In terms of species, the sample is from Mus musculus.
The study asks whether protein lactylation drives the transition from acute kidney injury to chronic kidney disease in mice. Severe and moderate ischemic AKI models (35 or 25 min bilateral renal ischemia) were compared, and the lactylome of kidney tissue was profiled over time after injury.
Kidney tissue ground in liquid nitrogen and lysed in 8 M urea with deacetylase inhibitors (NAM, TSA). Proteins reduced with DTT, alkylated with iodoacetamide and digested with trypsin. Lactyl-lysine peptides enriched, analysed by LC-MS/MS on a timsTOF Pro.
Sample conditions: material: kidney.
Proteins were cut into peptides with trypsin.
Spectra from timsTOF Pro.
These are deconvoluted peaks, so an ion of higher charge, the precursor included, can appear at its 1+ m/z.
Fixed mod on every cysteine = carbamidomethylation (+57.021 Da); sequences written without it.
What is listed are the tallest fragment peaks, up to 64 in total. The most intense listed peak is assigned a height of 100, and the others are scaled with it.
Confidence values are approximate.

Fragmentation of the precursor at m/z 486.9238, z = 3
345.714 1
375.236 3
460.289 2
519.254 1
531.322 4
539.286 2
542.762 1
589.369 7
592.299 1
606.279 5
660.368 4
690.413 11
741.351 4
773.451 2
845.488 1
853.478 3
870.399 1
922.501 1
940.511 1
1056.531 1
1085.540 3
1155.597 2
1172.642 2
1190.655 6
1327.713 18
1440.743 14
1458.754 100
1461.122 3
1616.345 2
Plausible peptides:
- MHIHSYTK[hydroxyisobutyryl]VTR, 90%
PTMs: hydroxyisobutyrylation on K8
Chemical formula: C64H103N19O18S
Theoretical neutral mass: 1457.7449 Da
Precursor mass error: +3.2 ppm
Cleavages seen: 9 of 10
Organism: Mus musculus
Measured neutral mass: 1457.750 Da
Order taken from the database: T10-R11
Labelled peaks:
345.714 1 y5(2+)
375.236 3 y3
460.289 2 unassigned
519.254 1 b4
531.322 4 unassigned
539.286 2 y8(2+)
542.762 1 b8(2+)
589.369 7 y4
592.299 1 b9(2+)
606.279 5 b5
660.368 4 unassigned
690.413 11 y5
741.351 4 unassigned
773.451 2 unassigned
845.488 1 unassigned
853.478 3 y6
870.399 1 b7
922.501 1 y7-H2O
940.511 1 y7
1056.531 1 unassigned
1085.540 3 unassigned
1155.597 2 unassigned
1172.642 2 y9-H2O
1190.655 6 y9
1327.713 18 y10
1440.743 14 unassigned
1458.754 100 prec
1461.122 3 unassigned
1616.345 2 unassigned